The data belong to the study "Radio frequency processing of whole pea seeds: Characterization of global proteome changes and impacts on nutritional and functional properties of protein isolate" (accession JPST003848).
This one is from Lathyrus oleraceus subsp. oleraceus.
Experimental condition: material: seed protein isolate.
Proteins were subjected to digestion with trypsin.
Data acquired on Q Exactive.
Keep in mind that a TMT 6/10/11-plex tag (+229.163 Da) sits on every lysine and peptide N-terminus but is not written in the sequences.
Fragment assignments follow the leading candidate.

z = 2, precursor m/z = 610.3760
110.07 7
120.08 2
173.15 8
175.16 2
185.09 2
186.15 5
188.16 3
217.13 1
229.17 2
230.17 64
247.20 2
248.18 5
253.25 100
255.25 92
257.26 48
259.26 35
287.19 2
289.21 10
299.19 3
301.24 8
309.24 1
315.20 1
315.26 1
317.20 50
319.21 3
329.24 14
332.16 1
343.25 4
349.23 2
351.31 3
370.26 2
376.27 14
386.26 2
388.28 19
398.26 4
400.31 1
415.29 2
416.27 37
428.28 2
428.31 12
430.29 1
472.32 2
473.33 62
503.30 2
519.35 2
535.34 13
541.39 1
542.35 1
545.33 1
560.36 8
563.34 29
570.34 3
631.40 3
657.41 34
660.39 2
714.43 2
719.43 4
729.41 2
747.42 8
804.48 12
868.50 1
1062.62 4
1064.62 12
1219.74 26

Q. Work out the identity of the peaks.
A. 376.27 -> y1 +K | 473.33 -> y2 +P | 560.36 -> y3 +S | 657.41 -> y4 +P | 804.48 -> y5 +F | 317.20 -> b1 +S | 416.27 -> b2 +V | 563.34 -> b3 +F | 660.39 -> b4 +P | 747.42 -> b5 +S | 542.35 -> y3-18 | 398.26 -> b2-18 | 545.33 -> b3-18 | 729.41 -> b5-18 | 289.21 -> a1 | 388.28 -> a2 | 535.34 -> a3 | 719.43 -> a5 | 1219.74 -> prec | 332.16 -> int FPS | 120.08 -> imm F | 230.17 -> intact tag

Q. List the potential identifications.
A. SVFPSPK (prob. 0.99)